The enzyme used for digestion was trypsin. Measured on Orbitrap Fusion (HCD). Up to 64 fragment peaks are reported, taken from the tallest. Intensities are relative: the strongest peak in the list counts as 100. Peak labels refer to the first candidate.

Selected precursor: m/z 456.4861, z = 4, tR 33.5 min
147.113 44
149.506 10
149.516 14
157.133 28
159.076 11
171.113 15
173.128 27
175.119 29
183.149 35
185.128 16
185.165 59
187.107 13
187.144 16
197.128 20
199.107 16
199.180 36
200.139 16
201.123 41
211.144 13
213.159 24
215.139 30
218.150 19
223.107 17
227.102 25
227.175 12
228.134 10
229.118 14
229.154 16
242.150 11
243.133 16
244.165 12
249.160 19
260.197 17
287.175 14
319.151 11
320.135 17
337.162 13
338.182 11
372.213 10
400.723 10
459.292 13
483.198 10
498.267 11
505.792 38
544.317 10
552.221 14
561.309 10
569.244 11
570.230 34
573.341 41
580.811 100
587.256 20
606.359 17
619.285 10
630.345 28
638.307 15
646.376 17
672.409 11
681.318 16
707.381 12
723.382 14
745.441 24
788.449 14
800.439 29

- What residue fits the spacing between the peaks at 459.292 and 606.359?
  With a residue mass of 147.068, phenylalanine (F) matches the gap of 147.067.

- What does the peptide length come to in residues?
  17 amino acid residues.

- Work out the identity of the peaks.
  147.113 y1; 201.123 y2-NH3; 505.792 y10 2+; 570.230 b5-NH3; 800.439 y8; 587.256 b5; 218.150 y2; 320.135 b3-NH3; 606.359 y6; 200.139 y2-H2O; 459.292 y5; 337.162 b3; 569.244 b5-H2O; 319.151 b3-H2O; 242.150 int GLA; 561.309 y11-H2O 2+; 483.198 b4-NH3; 372.213 y7 2+; 400.723 y8 2+

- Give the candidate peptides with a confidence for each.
  QAHYSPEPLGHFGLAAK
Reliability: confident, 99%

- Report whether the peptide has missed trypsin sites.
  Missed sites: 0.

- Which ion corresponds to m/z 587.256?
  The peak at m/z 587.256 is the ion b5, which here means the first 5 residues (QAHYS), charge 1+.

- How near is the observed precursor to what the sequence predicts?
  Expected m/z 456.4863; deviation -0.5 ppm.